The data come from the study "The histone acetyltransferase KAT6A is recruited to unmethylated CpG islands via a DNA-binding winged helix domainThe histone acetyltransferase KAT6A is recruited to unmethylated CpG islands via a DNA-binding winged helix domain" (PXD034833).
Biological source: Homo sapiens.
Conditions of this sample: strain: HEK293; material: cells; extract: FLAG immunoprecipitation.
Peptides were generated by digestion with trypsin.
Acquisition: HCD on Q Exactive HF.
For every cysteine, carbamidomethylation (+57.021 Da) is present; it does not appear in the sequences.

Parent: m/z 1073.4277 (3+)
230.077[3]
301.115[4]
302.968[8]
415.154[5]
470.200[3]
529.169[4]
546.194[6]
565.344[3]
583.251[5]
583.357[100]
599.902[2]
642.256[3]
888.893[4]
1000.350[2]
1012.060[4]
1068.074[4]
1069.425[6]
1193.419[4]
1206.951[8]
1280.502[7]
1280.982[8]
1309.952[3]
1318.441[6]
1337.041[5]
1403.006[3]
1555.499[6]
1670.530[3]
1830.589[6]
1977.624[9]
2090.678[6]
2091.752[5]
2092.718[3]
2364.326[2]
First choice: NADNMLFCDSCDRGFHMECCDPPLTR - 90%
PTMs: only the fixed ones; Calculated mass: 3217.2603 Da; Error: +0.3 ppm; Protein match: Histone acetyltransferase KAT6A (KAT6A, Q92794); Organism: Homo sapiens
Assigned peaks:
* 230.077 = internal DN
* 301.115 = b_3
* 415.154 = b_4
* 529.169 = b_5-NH3
* 546.194 = b_5
* 565.344 = y_5-H2O
* 583.357 = y_5
* 642.256 = b_6-NH3
* 1069.425 = y_17(2+)
* 1206.951 = y_19(2+)
* 1280.502 = y_20(2+)
* 1309.952 = b_21-NH3(2+)
* 1318.441 = b_21(2+)
* 1337.041 = y_21(2+)